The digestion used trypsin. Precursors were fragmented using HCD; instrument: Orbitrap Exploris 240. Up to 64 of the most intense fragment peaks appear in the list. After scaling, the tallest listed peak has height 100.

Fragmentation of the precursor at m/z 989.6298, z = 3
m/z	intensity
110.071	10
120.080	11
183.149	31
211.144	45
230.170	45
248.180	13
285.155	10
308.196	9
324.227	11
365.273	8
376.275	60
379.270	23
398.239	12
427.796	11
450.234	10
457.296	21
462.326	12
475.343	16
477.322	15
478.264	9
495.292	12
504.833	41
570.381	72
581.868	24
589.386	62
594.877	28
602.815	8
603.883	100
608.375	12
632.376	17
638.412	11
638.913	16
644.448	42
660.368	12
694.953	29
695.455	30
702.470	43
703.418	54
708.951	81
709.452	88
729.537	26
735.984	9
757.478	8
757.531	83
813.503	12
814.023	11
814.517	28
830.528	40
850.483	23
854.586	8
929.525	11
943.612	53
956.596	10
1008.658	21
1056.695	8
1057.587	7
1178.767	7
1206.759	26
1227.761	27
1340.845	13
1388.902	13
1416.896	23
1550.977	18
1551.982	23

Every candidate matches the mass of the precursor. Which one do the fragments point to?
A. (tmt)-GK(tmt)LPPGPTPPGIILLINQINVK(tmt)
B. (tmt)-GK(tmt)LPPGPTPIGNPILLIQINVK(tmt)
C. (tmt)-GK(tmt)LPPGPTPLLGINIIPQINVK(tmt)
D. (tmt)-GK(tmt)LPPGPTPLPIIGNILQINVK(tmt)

Selected: D, (tmt)-GK(tmt)LPPGPTPLPIIGNILQINVK(tmt). Ion matches (b and y): 15 for A, 20 for B, 18 for C and 23 for D.

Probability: 99%
Fragment ions: 603.883 b8++, 709.452 b10++ isotope, 757.531 b3, 708.951 b10++, 589.386 y3, 376.275 y1, 943.612 y6, 211.144 LP internal, 230.170 tag ion, 702.470 y4, 644.448 b2, 504.833 b6++, 830.528 y5, 183.149 LP-CO internal, 594.877 b8-H2O++, 1227.761 y9, 1206.759 b8, 729.537 a3, 1416.896 b10, 1551.982 y12 isotope, 379.270 b3++, 1008.658 b6, 1550.977 y12, 475.343 y2, 1340.845 y10, 1388.902 a10, 495.292 PIIGN internal, 813.503 y5-NH3, 608.375 PIIGNI internal, 398.239 IIGN internal, 324.227 LPI internal, 427.796 b4++, 814.023 b12++, 285.155 IGN internal, 450.234 PPGPT internal, 308.196 LPP internal, 1056.695 y7, 757.478 b11++, 854.586 b4, 1178.767 a8